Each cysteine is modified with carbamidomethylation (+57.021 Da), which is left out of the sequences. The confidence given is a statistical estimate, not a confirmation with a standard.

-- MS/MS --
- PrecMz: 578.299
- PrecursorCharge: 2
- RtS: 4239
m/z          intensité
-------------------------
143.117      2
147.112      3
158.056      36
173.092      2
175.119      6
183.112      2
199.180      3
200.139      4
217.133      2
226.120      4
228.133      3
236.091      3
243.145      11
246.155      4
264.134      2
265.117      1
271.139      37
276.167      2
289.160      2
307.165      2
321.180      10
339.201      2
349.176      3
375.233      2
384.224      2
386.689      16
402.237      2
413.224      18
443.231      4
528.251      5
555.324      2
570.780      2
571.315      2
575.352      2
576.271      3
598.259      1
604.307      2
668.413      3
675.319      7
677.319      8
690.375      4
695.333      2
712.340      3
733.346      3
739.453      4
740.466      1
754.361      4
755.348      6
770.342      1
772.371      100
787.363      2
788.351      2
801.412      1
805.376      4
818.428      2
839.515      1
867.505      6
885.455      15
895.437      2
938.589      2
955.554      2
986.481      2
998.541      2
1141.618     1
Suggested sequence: [Carbamyl]-NILPFDHTR
Posterior probability: 99%
Runners-up: n/a
Calculated mass: 1154.5833 Da; Share of listed intensity explained: 68%; Backbone bonds with an ion: 8 of 8; Source protein: Tyrosine-protein phosphatase non-receptor type 11 (PTPN11, Q06124); Measured neutral mass: 1154.583 Da; Stretches of unproven order: none
Peak identities: [(772.371, "y6"), (271.139, "b2"), (158.056, "b1"), (413.224, "y3"), (386.689, "y6++"), (885.455, "y7"), (243.145, "a2"), (675.319, "y5"), (755.348, "y6-NH3"), (175.119, "y1"), (528.251, "y4"), (754.361, "y6-H2O"), (443.231, "y7++"), (998.541, "y8"), (384.224, "b3"), (276.167, "y2"), (598.259, "PFDHT internal")]

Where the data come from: Derived from Homo sapiens. Experimental condition: strain: NB4; material: cells; medium: RPMI-1640; method: label-free nanoLC-MS/MS, Q Exactive, Top10 HCD. Proteolysis: trypsin. Precursor fragmentation: HCD.